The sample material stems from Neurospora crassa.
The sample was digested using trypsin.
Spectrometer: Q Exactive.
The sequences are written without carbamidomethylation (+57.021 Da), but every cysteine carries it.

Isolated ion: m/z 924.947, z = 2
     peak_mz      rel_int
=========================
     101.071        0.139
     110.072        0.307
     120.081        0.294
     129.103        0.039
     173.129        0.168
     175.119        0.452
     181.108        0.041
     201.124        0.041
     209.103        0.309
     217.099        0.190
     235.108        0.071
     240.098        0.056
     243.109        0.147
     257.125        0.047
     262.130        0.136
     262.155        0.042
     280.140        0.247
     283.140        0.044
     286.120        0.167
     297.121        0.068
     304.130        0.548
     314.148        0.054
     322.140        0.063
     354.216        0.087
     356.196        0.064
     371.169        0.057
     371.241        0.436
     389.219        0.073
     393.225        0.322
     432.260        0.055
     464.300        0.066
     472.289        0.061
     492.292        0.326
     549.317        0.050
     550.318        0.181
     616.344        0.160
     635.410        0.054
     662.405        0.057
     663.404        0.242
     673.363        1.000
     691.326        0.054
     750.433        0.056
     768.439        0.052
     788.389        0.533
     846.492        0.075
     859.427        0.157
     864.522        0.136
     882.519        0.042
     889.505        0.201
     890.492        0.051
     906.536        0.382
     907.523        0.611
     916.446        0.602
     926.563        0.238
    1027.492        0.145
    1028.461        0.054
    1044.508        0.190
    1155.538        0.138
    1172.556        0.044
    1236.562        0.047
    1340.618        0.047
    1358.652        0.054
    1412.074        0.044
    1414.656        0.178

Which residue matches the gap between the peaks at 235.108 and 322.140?
For a gap of 87.032, the match is serine (S), with residue mass 87.032.

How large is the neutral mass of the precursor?
In daltons, 1847.879, from (m/z − 1.00728) × 2.

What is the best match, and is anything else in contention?
FSSIGGQQQGAN(deam)GGSTPVR
Posterior probability: 99%

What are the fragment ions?
101.07 is immonium Q, 120.08 is immonium F, 173.13 is internal SI-CO, 175.12 is y1, 201.12 is internal SI, 217.10 is b2-H2O, 235.11 is b2, 243.11 is internal GGQ, 257.13 is internal QQ, 304.13 is b3-H2O, 314.15 is internal GQQ, 322.14 is b3, 354.22 is y3-NH3, 356.20 is internal IGGQ, 371.17 is internal GGQQ, 371.24 is y3, 472.29 is y4, 616.34 is y6, 673.36 is y7, 788.39 is y8, 859.43 is y9, 916.45 is y10, 1044.51 is y11, 1155.54 is y12-NH3, 1172.56 is y12, 1340.62 is y14-NH3, 1414.66 is y15

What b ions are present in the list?
b2 and b3.

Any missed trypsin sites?
Zero missed sites.